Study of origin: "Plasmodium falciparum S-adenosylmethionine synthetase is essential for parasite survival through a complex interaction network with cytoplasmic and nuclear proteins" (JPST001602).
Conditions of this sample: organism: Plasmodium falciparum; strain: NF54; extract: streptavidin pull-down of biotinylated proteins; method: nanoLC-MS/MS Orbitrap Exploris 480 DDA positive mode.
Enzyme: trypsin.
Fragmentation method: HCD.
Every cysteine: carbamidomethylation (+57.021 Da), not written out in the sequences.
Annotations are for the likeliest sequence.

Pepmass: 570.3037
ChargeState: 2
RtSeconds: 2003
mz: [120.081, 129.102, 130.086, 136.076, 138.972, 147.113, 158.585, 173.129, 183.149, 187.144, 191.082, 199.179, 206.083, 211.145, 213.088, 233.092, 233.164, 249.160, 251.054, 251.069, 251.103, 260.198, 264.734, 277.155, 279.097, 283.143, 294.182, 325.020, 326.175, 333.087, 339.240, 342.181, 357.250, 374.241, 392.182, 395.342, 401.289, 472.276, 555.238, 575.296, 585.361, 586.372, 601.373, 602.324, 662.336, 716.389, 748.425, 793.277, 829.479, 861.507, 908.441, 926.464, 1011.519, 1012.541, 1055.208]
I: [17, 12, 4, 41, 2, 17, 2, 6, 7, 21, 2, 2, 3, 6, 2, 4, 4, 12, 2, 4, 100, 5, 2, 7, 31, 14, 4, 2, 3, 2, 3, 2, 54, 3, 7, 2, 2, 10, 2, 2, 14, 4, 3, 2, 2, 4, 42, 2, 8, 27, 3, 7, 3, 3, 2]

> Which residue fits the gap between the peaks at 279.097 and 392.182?
Taking the difference yields 113.085, in agreement with leucine or isoleucine (L/I), residue mass 113.084.

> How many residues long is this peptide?
9 residues in total.

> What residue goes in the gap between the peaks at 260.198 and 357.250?
The match is proline (P): gap 97.052, residue mass 97.053.

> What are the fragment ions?
147.113 [y1 +K], 260.198 [y2 +I], 357.250 [y3 +P], 472.276 [y4 +D], 585.361 [y5 +L], 748.425 [y6 +Y], 861.507 [y7 +I], 279.097 [b2 +DY], 392.182 [b3 +I], 129.102 [y1-18], 130.086 [y1-17], 339.240 [y3-18], 251.103 [a2], 183.149 [int PI-28], 211.145 [int PI], 213.088 [int DP], 249.160 [int YI-28], 277.155 [int YI], 136.076 [immonium Y]

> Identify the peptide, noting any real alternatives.
1) DYIYLDPIK (99%)